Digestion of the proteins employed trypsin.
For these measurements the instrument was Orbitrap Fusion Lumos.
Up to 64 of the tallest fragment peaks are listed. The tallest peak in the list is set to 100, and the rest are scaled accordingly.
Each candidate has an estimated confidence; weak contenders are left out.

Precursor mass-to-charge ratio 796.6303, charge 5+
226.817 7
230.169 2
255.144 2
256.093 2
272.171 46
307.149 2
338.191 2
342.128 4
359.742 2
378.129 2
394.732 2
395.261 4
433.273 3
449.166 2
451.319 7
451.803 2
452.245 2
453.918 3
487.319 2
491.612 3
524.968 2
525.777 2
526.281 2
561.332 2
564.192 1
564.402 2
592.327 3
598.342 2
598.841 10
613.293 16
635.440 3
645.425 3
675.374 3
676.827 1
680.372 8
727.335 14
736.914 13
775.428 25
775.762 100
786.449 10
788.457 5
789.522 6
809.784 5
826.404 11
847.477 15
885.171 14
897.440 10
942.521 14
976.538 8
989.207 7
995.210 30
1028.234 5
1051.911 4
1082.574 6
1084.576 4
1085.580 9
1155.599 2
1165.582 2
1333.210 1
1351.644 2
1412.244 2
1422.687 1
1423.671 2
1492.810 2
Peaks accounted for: 255.144 [y2-NH3], 272.171 [y2], 307.149 [y5 2+], 342.128 [PED internal], 592.327 [b3], 598.841 [b6 2+], 613.293 [y5], 680.372 [b7 2+], 727.335 [y6], 736.914 [b8 2+], 786.449 [b9 2+], 809.784 [b17 3+], 826.404 [y7], 847.477 [b18 3+], 885.171 [b19 3+], 897.440 [y8], 942.521 [b21 3+], 995.210 [b23 3+], 1028.234 [b24 3+], 1051.911 [b25 3+], 1422.687 [y14-NH3]
Likeliest peptide: (tmtpro)-TADGK(tmtpro)DYLVVATTRPETLLGDTGVAVNPEDPR
Posterior probability: 0.90
Alternatives: -
Error: -1.1 ppm
Bond coverage: 15 of 31
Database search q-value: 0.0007
Precursor neutral mass: 3978.115 Da